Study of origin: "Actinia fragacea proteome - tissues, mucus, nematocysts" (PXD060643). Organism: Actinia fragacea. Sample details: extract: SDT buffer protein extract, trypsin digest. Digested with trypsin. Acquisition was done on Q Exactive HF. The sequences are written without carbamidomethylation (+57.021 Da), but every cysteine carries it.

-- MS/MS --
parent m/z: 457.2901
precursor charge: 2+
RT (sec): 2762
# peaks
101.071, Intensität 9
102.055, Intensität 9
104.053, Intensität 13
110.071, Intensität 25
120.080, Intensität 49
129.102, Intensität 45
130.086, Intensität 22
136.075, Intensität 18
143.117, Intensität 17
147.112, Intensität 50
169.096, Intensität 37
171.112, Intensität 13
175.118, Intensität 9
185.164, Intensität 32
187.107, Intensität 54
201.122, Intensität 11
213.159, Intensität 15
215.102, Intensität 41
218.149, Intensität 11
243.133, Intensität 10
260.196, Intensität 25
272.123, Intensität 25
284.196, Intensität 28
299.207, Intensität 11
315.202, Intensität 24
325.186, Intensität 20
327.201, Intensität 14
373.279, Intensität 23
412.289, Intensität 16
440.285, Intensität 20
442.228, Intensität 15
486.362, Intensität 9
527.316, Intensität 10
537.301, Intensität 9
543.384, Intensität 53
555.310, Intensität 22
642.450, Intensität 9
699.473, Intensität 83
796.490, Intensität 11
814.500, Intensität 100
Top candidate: VDGVGLLIK
Match probability: 99%
Other possibilities: n/a
Modified residues: none; Calculated monoisotopic mass: 912.5644 Da; Explained intensity: 61%; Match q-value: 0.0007; Protein match: creatine kinase (LOC116305716, A0A6P8IWT5); Protein positions: 352-360; Neutral mass: 912.566 Da; Specificity: one end was not made by the enzyme; Order not fixed by the main ion series: none
What each peak is: y8 814.500; y7 699.473; a2 187.107; y5 543.384; y1 147.112; y1-H2O 129.102; b2 215.102; internal-GLL 284.196; y2 260.196; b3 272.123; y3 373.279; y1-NH3 130.086; internal-GL-CO 143.117; internal-GVGL 327.201; internal-GL 171.112; y8-H2O 796.490; y6 642.450; y4 486.362